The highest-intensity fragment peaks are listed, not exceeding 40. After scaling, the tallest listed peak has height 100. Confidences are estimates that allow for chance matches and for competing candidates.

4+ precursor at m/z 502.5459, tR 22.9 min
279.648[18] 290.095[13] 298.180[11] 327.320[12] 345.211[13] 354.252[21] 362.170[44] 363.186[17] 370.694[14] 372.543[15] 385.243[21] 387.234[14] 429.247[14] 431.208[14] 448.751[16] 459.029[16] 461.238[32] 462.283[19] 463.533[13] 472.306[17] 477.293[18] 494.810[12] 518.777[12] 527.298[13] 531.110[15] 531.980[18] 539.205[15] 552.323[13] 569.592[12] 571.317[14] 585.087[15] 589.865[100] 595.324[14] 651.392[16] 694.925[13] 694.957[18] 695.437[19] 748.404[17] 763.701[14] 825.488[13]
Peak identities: int PKK = 354.252; int PYT = 362.170; int PYTV = 461.238; y9++ = 477.293; b15+++ = 531.980; y11++ = 589.865; y13++ = 694.925; y8 = 825.488
Peptide call: SAPYTVPLPKKPVQSGPLK (0.90)
Mods: none | Molecular formula: C94H155N23O25 | Calculated mass: 2006.1564 Da | Precursor error: -1.0 ppm | Share of listed intensity explained: 35% | Protein match: MICOS complex subunit Mic60 (Immt, Q8CAQ8) | Species: Mus musculus

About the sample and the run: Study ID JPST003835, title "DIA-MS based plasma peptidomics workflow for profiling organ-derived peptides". organism=Mus musculus. Experimental condition: material: cerebellum; extract: endogenous peptide extract. These are peptides measured without any protease digest. Mass spectrometer used: timsTOF HT.